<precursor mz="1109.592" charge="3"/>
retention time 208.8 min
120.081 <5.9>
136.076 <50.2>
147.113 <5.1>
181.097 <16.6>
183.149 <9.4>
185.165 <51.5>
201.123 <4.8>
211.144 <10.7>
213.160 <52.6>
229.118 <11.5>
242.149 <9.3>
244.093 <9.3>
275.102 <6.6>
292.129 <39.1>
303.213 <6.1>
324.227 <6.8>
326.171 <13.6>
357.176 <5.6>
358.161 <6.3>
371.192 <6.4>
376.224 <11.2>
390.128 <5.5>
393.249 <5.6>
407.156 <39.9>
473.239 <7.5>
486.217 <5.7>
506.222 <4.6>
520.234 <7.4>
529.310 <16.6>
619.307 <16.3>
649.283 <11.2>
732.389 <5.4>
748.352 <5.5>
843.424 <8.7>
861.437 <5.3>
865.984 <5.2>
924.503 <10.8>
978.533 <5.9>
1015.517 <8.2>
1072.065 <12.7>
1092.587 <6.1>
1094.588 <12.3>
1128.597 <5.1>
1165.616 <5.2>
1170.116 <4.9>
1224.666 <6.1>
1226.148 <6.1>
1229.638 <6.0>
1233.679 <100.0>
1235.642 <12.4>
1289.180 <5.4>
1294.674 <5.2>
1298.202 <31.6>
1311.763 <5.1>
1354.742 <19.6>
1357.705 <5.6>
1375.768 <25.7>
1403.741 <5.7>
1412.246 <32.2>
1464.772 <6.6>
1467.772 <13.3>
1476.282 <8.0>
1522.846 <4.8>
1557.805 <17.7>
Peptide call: IVYQDLEPLILTIEESIQHNSSFKPERK
Reliability: almost certain
Intensity explained: 78% | Protein: Aldehyde oxidase (AOX1, Q06278) | Neutral mass: 3325.754 Da | Order taken from the database: I1-V2, P8-L9, T12-E15, S16-I17, S21-K24, P25-E26
Peak labels: imm F = 120.081, imm Y = 136.076, y(1) = 147.113, internal PL-28 = 183.149, a(2) = 185.165, internal SI = 201.123, internal PL = 211.144, b(2) = 213.160, internal DL = 229.118, internal IQ = 242.149, internal QD = 244.093, internal YQ = 292.129, y(2) = 303.213, internal PLI = 324.227, internal QDL = 357.176, internal DLE = 358.161, b(3) = 376.224, internal YQD = 407.156, internal QDLE = 486.217, internal VYQD = 506.222, y(4) = 529.310, b(5) = 619.307, b(6) = 732.389, b(7)-18 = 843.424, b(7) = 861.437, y(8) = 978.533, y(17)^2+ = 1015.517, y(18)^2+ = 1072.065, y(9) = 1092.587, y(19)^2+ = 1128.597, y(21)-18^2+ = 1224.666, y(10) = 1229.638, y(21)^2+ = 1233.679, y(22)-18^2+ = 1289.180, y(22)^2+ = 1298.202, y(23)^2+ = 1354.742, y(11) = 1357.705, y(24)-17^2+ = 1403.741, y(24)^2+ = 1412.246, y(25)-17^2+ = 1467.772, y(25)^2+ = 1476.282, y(13) = 1557.805

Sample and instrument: In terms of species, the sample is from Homo sapiens. The sample: method: Q Exactive, LC-MS/MS. The peptides result from digestion with trypsin. Ions fragmented via HCD.